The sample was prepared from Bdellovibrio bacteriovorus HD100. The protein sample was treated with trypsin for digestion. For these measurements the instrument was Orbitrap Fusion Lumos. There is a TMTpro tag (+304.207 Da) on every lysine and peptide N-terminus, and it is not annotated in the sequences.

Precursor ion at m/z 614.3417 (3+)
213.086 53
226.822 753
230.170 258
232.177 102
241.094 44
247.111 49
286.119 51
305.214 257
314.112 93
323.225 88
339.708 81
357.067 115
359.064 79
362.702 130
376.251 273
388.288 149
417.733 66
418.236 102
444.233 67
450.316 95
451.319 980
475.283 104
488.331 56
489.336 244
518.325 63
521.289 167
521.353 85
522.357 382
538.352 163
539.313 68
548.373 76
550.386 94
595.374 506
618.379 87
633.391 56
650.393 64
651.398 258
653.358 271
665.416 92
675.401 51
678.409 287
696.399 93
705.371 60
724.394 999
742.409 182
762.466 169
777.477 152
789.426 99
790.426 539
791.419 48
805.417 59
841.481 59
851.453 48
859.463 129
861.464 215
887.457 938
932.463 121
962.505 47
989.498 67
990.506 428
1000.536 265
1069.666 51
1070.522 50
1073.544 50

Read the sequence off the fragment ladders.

The neutral mass calculated from the precursor m/z 614.3417 and charge 3+ is 1840.003 Da.

y-ion series, C-terminus onward, starting at 19.018 (water plus a proton):
y1 451.319: +432.301 = K(+304.21)
y2 538.352: +87.033 = S
y3 595.374: +57.022 = G
y4 742.409: +147.035 = M(+15.99)
y5 841.481: +99.072 = V
From: last y ion; to: whole peptide (MH+); difference: 999.53 = an unassigned stretch

Reading from the N-terminal end, the b series starts at a proton (1.007):
b1 376.251: +375.244 = A with the terminal +304.21
b2 539.313: +163.062 = Y
b ion 653.358: +114.045 = possibly N, or G + G
b ion 724.394: +71.036 = A
b ion 887.457: +163.063 = Y
b ion 1000.536: +113.079 = L/I

So far the sequence reads AY[114.045 Da]AYLVM[Oxidation]GSK, with masses in place of the unread parts. Any L could be I.

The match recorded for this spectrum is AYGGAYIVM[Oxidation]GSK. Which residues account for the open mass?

GG weighs 114.043, for the gap of 114.045.
Its calculated mass is 1840.005 Da, and the precursor gives 1840.003.

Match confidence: 99%
Marked peaks: VM[Oxidation] internal at 247.111, tag ion at 305.214, y4-H2O++ at 362.702, b1 at 376.251, y1 at 451.319, y2 at 538.352, b2 at 539.313, y3 at 595.374, b4 at 653.358, y4-CH4SO at 678.409, a5 at 696.399, b5 at 724.394, y4 at 742.409, y5-CH4SO at 777.477, y5 at 841.481, a6 at 859.463, b6 at 887.457, b7 at 1000.536